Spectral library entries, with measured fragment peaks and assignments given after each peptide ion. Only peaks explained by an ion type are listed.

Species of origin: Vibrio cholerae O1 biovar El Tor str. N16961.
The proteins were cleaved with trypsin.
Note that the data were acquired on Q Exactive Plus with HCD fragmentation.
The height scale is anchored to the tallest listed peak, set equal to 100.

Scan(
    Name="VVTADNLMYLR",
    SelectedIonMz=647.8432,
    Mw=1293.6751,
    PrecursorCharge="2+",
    masses=[136.075, 158.092, 171.149, 175.118, 199.143, 288.201, 300.191, 451.266, 582.305, 695.391, 809.432, 924.457, 995.495, 1096.542, 1195.617],
    heights=[25, 7, 64, 27, 29, 13, 7, 12, 27, 10, 27, 40, 27, 100, 6],
    label=["imm(Y)", "y1-NH3", "a2", "y1", "b2", "y2", "b3", "y3", "y4", "y5", "y6", "y7", "y8", "y9", "y10"]
)
Match confidence: 0.99

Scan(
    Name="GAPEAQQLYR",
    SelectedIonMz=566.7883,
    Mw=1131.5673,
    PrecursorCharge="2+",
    masses=[101.071, 102.055, 129.065, 136.075, 175.118, 199.107, 226.118, 227.101, 277.154, 298.138, 338.180, 354.191, 398.203, 426.195, 451.264, 493.754, 494.251, 502.759, 554.253, 562.293, 579.323, 667.338, 690.356, 707.381, 761.394, 778.417, 889.447, 890.438, 907.459, 1004.510],
    heights=[12, 4, 6, 7, 19, 36, 3, 43, 3, 13, 14, 3, 4, 8, 10, 5, 5, 56, 4, 5, 22, 3, 5, 30, 5, 100, 6, 5, 58, 21],
    label=["a2", "imm(E)", "b2", "imm(Y)", "y1", "PE-CO internal", "b3", "PE internal", "LY internal", "APE internal", "y2", "y5(2+)", "a5", "b5", "y3", "y8-H2O(2+)", "y8-NH3(2+)", "y8(2+)", "b6", "y4-NH3", "y4", "PEAQQL internal", "y5-NH3", "y5", "y6-NH3", "y6", "y7-H2O", "y7-NH3", "y7", "y8"]
)
Match confidence: 0.99

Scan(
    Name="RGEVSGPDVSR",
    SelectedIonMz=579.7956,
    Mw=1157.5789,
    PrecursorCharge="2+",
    masses=[102.054, 112.087, 155.080, 157.108, 158.092, 175.118, 213.085, 245.123, 262.150, 326.143, 343.169, 343.208, 344.190, 361.217, 442.238, 459.219, 529.270, 556.274, 570.790, 571.282, 573.298, 586.294, 630.315, 717.349, 781.344, 798.370, 816.416, 897.439, 956.476, 966.455, 967.450, 984.469, 1002.481],
    heights=[2, 6, 2, 9, 7, 30, 2, 10, 6, 2, 8, 3, 2, 71, 4, 2, 6, 3, 18, 65, 2, 9, 5, 9, 13, 100, 13, 13, 5, 2, 3, 13, 23],
    label=["imm(E)", "imm(R-NH3)", "GP internal", "y1-H2O", "y1-NH3", "y1", "PD internal", "y2-NH3", "y2", "b3-NH3", "b3", "y3-H2O", "y3-NH3", "y3", "b4", "y4-NH3", "b5", "y5-NH3", "parent-H2O(2+)", "parent-NH3(2+)", "y5", "b6", "y6", "y7", "b8-NH3", "b8", "y8", "b9", "a10", "b10-H2O", "b10-NH3", "b10", "y10"]
)
Match confidence: 0.99

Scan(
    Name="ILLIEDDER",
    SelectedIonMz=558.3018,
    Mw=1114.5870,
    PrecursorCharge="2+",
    masses=[102.055, 175.118, 199.180, 227.175, 304.160, 419.187, 663.254, 776.333, 889.420, 1002.505],
    heights=[16, 40, 83, 67, 46, 6, 45, 47, 100, 16],
    label=["imm(E)", "y1", "a2", "b2", "y2", "y3", "y5", "y6", "y7", "y8"]
)
Match confidence: 0.99